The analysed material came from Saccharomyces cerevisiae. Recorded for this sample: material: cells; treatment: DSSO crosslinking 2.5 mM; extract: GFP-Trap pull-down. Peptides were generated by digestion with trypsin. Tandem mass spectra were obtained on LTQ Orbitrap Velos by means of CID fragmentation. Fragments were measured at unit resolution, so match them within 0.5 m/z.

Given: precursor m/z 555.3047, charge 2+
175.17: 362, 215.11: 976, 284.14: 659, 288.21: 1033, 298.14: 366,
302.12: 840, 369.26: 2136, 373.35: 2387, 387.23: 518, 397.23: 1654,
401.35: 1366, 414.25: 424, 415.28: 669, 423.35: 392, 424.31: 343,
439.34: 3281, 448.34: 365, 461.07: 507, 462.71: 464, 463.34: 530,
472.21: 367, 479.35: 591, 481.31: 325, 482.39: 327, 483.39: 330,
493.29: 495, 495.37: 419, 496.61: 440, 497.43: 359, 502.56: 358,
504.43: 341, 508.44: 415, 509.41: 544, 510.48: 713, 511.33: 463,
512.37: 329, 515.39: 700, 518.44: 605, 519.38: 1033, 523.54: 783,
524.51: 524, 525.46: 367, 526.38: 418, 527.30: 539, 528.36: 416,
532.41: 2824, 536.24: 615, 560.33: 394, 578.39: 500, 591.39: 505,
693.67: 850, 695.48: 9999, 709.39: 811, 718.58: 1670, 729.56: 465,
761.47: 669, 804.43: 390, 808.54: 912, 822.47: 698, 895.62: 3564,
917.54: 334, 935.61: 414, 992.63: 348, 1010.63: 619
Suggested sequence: VDSLYMLLR, probability 99%
Modified residues: none; Chemical formula: C50H84N12O14S; Intensity explained: 58%; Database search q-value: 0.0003; Organism: Saccharomyces cerevisiae; Neutral mass: 1108.595 Da; Order taken from the database: none
Explained peaks:
y1: 175.17
b2: 215.11
b3-18: 284.14
y2: 288.21
b3: 302.12
b4-18: 397.23
y3: 401.35
b4: 415.28
y7-18^2: 439.34
y7^2: 448.34
y4-17: 515.39
y4: 532.41
b5-18: 560.33
b5: 578.39
y5: 695.48
b6: 709.39
b7-18: 804.43
y6: 808.54
b7: 822.47
y7: 895.62
b8-18: 917.54
b8: 935.61
y8-18: 992.63
y8: 1010.63